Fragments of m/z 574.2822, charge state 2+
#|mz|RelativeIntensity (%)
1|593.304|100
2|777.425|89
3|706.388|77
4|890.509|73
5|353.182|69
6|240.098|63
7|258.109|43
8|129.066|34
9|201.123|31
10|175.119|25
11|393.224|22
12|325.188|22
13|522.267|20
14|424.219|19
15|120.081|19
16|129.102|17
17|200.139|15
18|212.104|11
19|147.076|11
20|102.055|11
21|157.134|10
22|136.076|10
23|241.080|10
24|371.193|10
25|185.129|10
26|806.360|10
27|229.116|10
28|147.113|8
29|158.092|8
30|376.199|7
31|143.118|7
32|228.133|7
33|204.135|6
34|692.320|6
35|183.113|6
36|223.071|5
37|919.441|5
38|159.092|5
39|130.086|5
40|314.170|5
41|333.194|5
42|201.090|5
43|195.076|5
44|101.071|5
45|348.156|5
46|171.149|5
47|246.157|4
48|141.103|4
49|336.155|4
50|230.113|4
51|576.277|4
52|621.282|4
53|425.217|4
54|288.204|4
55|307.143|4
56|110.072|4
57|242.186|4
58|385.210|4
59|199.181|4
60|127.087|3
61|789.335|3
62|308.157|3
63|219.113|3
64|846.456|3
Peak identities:
y1	147.113
y2	333.194
y4	621.282
y5	692.320
y6	806.360
y7	919.441
b2	229.116
y1-H2O	129.102
y1-NH3	130.086
y6-NH3	789.335
a2	201.123
immonium Q	101.071
immonium W	159.092
Suggested sequence: DLLNAC[+57.0215]QWK
Certainty: 90%
Chemical formula: C50H78N14O15S | Calculated monoisotopic mass: 1146.5492 Da | Explained intensity: 11% | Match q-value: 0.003 | Source protein: Leucine-rich PPR motif-containing protein, mitochondrial (LRPPRC, F6YN63) | Neutral mass: 1146.550 Da | Order not fixed by the main ion series: D1-L2, C6-Q7

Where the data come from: Organism: Equus caballus. Experimental condition: material: embryo (conceptus). For digestion, trypsin was used. The measurements used Q Exactive HF as the mass spectrometer and HCD for fragmentation.